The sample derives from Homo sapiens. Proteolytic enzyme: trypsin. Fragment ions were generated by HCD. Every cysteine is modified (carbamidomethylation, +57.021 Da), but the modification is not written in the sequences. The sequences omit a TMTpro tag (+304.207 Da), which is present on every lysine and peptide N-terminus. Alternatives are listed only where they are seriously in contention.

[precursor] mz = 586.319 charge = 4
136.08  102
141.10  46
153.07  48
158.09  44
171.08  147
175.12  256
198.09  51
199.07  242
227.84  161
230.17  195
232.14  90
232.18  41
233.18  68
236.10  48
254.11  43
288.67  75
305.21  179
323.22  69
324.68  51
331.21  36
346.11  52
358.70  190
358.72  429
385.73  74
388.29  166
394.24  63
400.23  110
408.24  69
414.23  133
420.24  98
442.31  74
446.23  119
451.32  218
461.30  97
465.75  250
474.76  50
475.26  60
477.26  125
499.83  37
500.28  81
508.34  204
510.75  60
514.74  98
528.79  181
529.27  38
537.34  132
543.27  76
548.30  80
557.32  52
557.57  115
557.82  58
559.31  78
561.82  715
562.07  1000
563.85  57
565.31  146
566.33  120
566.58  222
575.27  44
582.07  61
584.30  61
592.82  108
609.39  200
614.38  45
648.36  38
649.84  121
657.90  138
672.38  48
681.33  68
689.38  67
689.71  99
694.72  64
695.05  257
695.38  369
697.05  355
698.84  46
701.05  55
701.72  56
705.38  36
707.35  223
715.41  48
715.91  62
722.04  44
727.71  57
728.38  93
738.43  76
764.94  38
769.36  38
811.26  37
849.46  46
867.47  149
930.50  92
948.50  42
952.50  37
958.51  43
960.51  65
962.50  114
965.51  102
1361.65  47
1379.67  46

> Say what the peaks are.
b2++ at 288.67 | tag ion at 305.21 | b4-H3PO4++ at 358.70 | b5-H3PO4++ at 408.24 | b1+ at 420.24 | y2++ at 442.31 | y1+ at 451.32 | b6-H3PO4++ at 465.75 | y3++ at 499.83 | b6++ at 514.74 | b2-NH3+ at 559.31 | parent-H3PO4++++ at 561.82 | parent-H3PO4++++ isotope at 562.07 | y4++ at 563.85 | parent-NH3++++ at 582.07 | y5++ at 614.38 | y6++ at 657.90 | b10-H3PO4++ at 681.33 | y7++ at 715.41 | y7++ isotope at 715.91 | y8++ at 764.94 | b6-H3PO4+ at 930.50 | b10-H3PO4+ at 1361.65

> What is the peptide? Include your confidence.
DRAS[Phospho]VDSTQDKK [99%]

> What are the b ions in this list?
b1, b2 and b6.

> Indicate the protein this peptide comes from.
Ankyrin repeat domain-containing protein 11 (ANKRD11, Q6UB99), residues 1222 to 1233.